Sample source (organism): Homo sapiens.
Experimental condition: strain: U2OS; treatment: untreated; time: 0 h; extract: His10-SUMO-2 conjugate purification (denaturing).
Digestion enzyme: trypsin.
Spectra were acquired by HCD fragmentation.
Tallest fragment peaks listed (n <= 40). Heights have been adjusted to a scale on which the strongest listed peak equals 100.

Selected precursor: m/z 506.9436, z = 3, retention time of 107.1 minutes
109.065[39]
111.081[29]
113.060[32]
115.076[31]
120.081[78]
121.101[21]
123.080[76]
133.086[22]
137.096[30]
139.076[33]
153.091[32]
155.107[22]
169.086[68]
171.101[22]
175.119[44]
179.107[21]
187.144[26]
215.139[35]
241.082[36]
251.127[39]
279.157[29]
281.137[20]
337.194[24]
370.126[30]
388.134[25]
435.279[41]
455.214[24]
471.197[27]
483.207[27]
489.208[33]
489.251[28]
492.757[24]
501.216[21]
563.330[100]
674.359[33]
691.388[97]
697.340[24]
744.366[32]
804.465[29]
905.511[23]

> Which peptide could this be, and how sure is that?
EEEIITLQQFLR
Certainty: 0.99

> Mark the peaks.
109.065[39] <?>
111.081[29] <?>
113.060[32] <?>
115.076[31] <?>
120.081[78] <immonium F>
121.101[21] <?>
123.080[76] <?>
133.086[22] <?>
137.096[30] <?>
139.076[33] <?>
153.091[32] <?>
155.107[22] <?>
169.086[68] <?>
171.101[22] <?>
175.119[44] <y1>
179.107[21] <?>
187.144[26] <IT-28 internal>
215.139[35] <IT internal>
241.082[36] <b2-18>
251.127[39] <?>
279.157[29] <?>
281.137[20] <?>
337.194[24] <?>
370.126[30] <b3-18>
388.134[25] <b3>
435.279[41] <y3>
455.214[24] <?>
471.197[27] <?>
483.207[27] <b4-18>
489.208[33] <?>
489.251[28] <?>
492.757[24] <?>
501.216[21] <b4>
563.330[100] <y4>
674.359[33] <y5-17>
691.388[97] <y5>
697.340[24] <b6-18>
744.366[32] <?>
804.465[29] <y6>
905.511[23] <y7>

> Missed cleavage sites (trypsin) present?
Count: 0.